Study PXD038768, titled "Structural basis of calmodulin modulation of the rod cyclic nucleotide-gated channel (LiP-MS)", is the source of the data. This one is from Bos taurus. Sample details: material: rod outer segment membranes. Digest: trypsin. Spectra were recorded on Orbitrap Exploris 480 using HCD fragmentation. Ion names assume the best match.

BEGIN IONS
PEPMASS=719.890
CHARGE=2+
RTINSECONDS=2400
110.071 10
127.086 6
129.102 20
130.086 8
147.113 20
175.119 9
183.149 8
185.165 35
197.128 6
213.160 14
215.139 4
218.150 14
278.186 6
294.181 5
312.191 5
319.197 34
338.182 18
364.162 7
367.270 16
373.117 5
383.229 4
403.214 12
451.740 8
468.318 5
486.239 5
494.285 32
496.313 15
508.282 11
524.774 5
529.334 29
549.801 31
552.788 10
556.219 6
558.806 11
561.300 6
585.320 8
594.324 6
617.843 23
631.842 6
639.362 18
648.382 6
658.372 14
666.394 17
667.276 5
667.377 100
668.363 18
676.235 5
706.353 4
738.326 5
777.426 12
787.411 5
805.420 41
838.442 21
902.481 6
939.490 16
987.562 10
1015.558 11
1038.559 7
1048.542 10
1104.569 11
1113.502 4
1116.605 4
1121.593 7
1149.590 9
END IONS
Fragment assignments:
  147.113 y1 +K
  218.150 y2 +A
  319.197 y3 +T
  529.334 y5 +PI
  666.394 y6 +H
  838.442 y8 +GD
  939.490 y9 +T
  1038.559 y10 +V
  213.160 b2 +VI
  129.102 y1-H2O
  130.086 y1-NH3
  648.382 y6-H2O
  185.165 a2
  294.181 int(PIT-H2O)
  312.191 int(PIT)
  383.229 int(PITA)
  110.071 imm H
Peptide call: VIM(cam)VTGDHPITAK (prob. 70%); else (cam)-VIMVTGDHPITAK (prob. 20%)
Too few site-determining ions to place the modification firmly.
Measured neutral mass: 1437.765 Da